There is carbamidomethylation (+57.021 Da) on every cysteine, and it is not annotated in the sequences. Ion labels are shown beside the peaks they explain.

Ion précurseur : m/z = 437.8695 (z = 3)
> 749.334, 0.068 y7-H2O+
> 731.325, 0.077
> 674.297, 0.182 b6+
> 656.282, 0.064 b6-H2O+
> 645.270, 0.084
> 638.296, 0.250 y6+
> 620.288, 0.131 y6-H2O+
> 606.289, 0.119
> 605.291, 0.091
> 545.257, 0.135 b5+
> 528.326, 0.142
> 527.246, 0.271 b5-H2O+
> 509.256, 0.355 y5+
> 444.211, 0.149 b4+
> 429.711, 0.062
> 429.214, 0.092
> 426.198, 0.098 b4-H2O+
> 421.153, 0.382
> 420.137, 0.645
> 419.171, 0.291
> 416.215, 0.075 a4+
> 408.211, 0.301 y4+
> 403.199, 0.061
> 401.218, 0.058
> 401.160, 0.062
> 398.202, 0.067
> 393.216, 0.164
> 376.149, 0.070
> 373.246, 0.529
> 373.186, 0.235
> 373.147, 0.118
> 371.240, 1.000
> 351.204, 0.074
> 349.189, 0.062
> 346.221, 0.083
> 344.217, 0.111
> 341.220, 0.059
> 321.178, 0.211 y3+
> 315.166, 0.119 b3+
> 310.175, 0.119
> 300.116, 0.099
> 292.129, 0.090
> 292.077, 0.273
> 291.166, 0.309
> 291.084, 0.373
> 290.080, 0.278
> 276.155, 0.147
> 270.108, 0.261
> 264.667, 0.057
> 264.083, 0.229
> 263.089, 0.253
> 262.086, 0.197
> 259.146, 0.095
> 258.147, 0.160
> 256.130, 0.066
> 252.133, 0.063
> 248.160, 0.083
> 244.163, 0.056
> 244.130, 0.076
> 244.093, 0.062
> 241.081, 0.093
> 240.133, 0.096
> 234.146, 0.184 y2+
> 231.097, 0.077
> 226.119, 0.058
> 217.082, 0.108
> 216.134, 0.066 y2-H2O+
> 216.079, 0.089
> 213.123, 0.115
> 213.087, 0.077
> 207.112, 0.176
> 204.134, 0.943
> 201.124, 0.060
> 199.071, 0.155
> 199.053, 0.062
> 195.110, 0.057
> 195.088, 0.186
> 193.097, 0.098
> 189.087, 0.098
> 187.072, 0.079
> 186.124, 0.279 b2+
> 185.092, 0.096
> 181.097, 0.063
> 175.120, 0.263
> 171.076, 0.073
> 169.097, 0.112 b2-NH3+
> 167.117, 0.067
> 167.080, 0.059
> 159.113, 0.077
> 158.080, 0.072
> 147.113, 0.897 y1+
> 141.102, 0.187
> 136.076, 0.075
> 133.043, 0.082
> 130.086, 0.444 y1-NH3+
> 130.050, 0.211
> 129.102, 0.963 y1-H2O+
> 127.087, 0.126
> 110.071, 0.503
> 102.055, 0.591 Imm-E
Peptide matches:
  KGEETEETSSSK [0.99]
Molecular formula: C51H86N14O26; Error: +2.2 ppm; Explained intensity: 32%; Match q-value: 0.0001; Source protein: Craniofacial development protein 1 (CFDP1, Q9UEE9); Species: Homo sapiens; Order not shown by the fragments: K1-G2

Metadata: Organisms in this study: Homo sapiens and Mus musculus. The sample: material: pancreatic islets. The digest was prepared with trypsin. Fragmentation by HCD; spectra measured on Q Exactive.